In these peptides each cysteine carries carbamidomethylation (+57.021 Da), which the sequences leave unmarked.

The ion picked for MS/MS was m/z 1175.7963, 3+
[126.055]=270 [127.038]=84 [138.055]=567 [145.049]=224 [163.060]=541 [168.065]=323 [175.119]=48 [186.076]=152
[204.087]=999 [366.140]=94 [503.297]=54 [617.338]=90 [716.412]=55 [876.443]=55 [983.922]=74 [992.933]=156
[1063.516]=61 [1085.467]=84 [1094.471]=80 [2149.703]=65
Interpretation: QCN[Glycan:HexNAc2Hex7]GTTTCWCVNTAGVR - strong, 90%
Molecular formula: C136H221N29O73S3
Precursor mass error: +1.0 ppm
Explained intensity: 66%
Fragment assignments: 175.119 (y1), 503.297 (y5), 617.338 (y6), 716.412 (y7), 876.443 (y8), 138.055 (HexNAc fragment oxonium), 168.065 (HexNAc-2H2O oxonium), 186.076 (HexNAc-H2O oxonium), 204.087 (HexNAc oxonium), 366.140 (HexHexNAc oxonium), 992.933 (Y0 2+), 1094.471 (Y1 2+)

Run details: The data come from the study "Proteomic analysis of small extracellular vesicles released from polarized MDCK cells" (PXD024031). The analysed material came from Canis lupus familiaris. Sample conditions: strain: MDCK; material: small extracellular vesicles (100,000 g pellet) from conditioned medium; medium: culture medium without fetal bovine serum. Protease for the digest: trypsin. The instrument used was Q Exactive.